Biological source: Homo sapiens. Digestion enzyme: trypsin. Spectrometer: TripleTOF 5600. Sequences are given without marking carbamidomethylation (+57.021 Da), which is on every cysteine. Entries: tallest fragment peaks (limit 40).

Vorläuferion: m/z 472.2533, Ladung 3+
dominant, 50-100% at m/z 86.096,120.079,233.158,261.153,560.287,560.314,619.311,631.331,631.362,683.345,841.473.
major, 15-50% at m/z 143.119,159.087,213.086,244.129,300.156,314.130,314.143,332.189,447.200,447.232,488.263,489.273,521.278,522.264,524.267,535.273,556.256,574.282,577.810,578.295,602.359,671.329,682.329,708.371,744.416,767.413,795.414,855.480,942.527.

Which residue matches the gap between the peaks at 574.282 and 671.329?
For a gap of 97.047, the match is proline (P), with residue mass 97.053.

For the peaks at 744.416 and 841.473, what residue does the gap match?
Measured gap 97.057 versus residue mass 97.053: a match to proline (P).

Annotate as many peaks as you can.
y6	631.331
imm L/I	86.096
y8	841.473
y2	261.153
y5	560.314
imm F	120.079
y11^2	577.810
y7	744.416
int. PDT	314.130
int. PD	213.086
y3	332.189
b6	671.329
y2-NH3	244.129
y9	942.527
b5	574.282
int. PDTPL	524.267

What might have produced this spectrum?
LFPDTPLALDANK
Assignment confidence: very high
Next best: none

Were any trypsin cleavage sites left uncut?
None present.

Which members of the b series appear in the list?
b5 and b6.

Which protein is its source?
Interleukin enhancer-binding factor 3 (ILF3, Q12906), residues 588 to 600.

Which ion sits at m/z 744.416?
m/z 744.416 is y7: the last 7 residues (LALDANK), charge 1+.